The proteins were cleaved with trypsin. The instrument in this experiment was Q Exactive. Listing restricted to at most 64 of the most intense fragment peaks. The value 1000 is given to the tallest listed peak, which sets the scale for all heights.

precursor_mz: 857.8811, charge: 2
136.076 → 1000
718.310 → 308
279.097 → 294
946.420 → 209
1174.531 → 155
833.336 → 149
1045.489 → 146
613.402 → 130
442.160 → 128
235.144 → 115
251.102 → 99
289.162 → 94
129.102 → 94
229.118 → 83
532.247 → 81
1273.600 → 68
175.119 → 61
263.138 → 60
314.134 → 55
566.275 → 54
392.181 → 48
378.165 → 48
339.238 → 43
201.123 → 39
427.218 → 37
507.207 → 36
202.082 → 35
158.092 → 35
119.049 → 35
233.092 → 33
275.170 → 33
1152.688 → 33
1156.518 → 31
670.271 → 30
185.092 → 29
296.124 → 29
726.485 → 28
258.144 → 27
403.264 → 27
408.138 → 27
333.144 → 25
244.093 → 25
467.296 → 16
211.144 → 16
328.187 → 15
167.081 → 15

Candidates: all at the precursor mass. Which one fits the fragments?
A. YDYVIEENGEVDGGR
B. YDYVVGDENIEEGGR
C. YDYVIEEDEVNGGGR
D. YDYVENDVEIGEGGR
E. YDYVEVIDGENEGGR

E, peptide YDYVEVIDGENEGGR. How many b and y ions match? 6 for A, 6 for B, 6 for C, 8 for D and 12 for E.

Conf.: high, 99%
Assigned peaks: y1+ at 175.119, y3+ at 289.162, y5+ at 532.247, y7+ at 718.310, y8+ at 833.336, y9+ at 946.420, y10+ at 1045.489, y11+ at 1174.531, y12+ at 1273.600, b2+ at 279.097, b3+ at 442.160, b5+ at 670.271, y1-NH3+ at 158.092, y11-H2O+ at 1156.518, a2+ at 251.102, int. VE-CO at 201.123, int. VE at 229.118, int. YV-CO at 235.144, int. EN at 244.093, int. YV at 263.138, int. VEV at 328.187, int. DYV at 378.165, int. YVE at 392.181, int. DYVE at 507.207, immonium Y at 136.076